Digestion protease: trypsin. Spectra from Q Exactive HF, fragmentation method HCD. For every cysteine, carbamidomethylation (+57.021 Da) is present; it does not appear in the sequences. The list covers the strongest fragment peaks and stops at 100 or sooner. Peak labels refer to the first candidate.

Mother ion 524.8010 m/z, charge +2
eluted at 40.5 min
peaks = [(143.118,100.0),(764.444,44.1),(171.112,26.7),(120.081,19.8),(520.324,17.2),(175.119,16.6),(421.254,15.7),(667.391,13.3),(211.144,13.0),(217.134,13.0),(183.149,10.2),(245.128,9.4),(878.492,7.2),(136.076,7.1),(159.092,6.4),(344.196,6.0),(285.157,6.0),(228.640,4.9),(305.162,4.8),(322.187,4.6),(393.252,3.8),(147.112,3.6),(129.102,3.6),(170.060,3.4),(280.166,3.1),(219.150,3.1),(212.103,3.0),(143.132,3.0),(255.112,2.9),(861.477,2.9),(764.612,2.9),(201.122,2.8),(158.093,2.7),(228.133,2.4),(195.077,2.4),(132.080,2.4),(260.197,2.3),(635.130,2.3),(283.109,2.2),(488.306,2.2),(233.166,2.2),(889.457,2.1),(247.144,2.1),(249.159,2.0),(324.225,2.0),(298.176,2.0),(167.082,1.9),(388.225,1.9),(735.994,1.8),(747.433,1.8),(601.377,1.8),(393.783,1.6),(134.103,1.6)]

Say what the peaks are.
175.119 [y(1) +R], 322.187 [y(2) +F], 421.254 [y(3) +V], 520.324 [y(4) +V], 667.391 [y(5) +F], 764.444 [y(6) +P], 878.492 [y(7) +N], 171.112 [b(2) +GL], 285.157 [b(3) +N], 158.093 [y(1)-NH3], 305.162 [y(2)-NH3], 143.118 [a(2)], 212.103 [int. NP], 217.134 [int. PF-CO], 219.150 [int. FV-CO], 228.133 [int. LN], 245.128 [int. PF], 247.144 [int. FV], 344.196 [int. PFV], 120.081 [imm F]

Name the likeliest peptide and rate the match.
1. GLNPFVVFR (prob. 99%)

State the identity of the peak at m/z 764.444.
The peak at m/z 764.444 is assigned to y(6), which represents the last 6 residues (PFVVFR), charge 1+.

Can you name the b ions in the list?
b2 and b3.